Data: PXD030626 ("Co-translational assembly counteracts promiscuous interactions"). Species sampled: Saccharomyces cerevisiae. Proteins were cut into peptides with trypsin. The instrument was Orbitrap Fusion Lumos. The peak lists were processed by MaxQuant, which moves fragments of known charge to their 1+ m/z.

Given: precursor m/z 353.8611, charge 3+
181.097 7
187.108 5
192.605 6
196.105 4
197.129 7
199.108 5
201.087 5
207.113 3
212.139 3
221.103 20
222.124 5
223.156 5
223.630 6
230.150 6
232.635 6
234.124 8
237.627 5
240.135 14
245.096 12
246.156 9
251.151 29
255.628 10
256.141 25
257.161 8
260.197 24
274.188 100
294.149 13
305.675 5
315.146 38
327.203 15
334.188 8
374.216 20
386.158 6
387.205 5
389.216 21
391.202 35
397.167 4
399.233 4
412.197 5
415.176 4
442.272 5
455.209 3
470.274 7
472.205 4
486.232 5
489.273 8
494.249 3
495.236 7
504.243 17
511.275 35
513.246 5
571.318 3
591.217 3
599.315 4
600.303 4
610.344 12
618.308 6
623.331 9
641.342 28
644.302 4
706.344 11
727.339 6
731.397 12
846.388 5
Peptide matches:
- AEKLENDLK	0.90
Calculated mass: 1058.5608 Da
Precursor mass error: +0.6 ppm
Intensity explained: 9%
Protein: rRNA-processing protein EBP2 (EBP2, P36049)
Taxon: Saccharomyces cerevisiae
Residues the ladder does not order: A1-E2, N6-D7, L8-K9
Assignments: b2 (201.087); y2 (260.197); b4 (442.272); y4 (489.273); b5 (571.318); y5-H2O (600.303); y5 (618.308); y6 (731.397)